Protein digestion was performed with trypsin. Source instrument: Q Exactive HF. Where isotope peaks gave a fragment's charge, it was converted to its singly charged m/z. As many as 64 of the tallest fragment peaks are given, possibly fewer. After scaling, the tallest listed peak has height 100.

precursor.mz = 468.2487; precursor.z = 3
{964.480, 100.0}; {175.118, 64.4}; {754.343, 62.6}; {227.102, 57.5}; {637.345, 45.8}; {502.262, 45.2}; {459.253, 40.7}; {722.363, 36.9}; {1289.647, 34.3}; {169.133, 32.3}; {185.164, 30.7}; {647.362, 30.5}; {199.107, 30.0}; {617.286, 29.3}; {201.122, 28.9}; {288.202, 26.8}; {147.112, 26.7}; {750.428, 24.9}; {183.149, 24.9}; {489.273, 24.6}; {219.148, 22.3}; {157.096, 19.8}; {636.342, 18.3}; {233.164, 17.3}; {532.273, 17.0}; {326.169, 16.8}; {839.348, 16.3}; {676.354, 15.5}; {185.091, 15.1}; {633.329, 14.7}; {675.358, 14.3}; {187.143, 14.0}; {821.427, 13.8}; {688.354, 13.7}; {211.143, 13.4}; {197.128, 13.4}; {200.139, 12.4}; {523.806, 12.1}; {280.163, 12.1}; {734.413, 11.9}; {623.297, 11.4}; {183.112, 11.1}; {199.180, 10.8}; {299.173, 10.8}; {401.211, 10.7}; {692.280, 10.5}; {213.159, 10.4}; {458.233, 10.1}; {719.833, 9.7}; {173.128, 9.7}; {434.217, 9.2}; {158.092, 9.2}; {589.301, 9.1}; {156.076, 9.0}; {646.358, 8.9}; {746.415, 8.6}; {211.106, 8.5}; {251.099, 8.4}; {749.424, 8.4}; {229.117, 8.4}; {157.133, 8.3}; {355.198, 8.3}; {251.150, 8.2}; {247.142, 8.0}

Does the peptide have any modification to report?
No, none.

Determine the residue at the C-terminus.
R (arginine).

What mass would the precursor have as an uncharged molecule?
(m/z − 1.00728) × 3 = 1401.724 Da.

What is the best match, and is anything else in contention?
  IPEVPLHDTPER (0.99)

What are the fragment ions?
175.118: y_1
401.211: y_3
502.262: y_4
617.286: y_5
754.343: y_6
434.217: y_7++
964.480: y_8
532.273: y_9++
1289.647: y_11
211.143: b_2
158.092: y_1-NH3
183.149: a_2
326.169: int. PEV

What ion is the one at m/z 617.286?
Ion: y_5. m/z: 617.286. Corresponds to the last 5 residues (DTPER), charge 1+.

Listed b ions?
b2.